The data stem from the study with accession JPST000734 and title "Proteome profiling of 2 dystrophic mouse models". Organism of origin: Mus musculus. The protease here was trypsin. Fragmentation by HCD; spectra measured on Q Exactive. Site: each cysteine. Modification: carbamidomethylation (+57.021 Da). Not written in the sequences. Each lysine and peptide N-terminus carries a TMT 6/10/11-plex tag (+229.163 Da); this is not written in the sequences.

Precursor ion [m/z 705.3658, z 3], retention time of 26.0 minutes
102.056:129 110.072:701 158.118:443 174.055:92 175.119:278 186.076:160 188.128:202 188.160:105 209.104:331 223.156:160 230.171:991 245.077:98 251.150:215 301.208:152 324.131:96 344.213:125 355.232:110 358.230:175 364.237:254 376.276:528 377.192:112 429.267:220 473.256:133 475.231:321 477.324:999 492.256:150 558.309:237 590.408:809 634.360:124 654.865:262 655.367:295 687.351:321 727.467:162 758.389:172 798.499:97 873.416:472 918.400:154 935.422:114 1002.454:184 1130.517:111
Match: QAEEADEQAN(deam)AHLTK (confidence 0.85); else QAEEADEQANAHLTK isolated at M+1 (confidence 0.05)
Elemental formula: C83[13C]8H146N22[15N]2O33 | Theoretical neutral mass: 2113.0693 Da | Bond coverage: 13 of 14 | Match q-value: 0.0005 | Source protein: Myosin-3 (Myh3, P13541) | Organism: Mus musculus | Precursor neutral mass: 2113.076 Da
Peak identities (first sequence):
477.324	y2+
230.171	tag ion
590.408	y3+
110.072	Imm-H
376.276	y1+
873.416	b6+
209.104	AH internal
687.351	b4+
364.237	y4++
558.309	b3+
429.267	b2+
251.150	HL internal
1002.454	b7+
358.230	b1+
758.389	b5+
727.467	y4+
223.156	HL-CO internal
102.056	Imm-E
1130.517	b8+
355.232	y4-H2O++
245.077	DE internal
798.499	y5+
324.131	N(deam)AH internal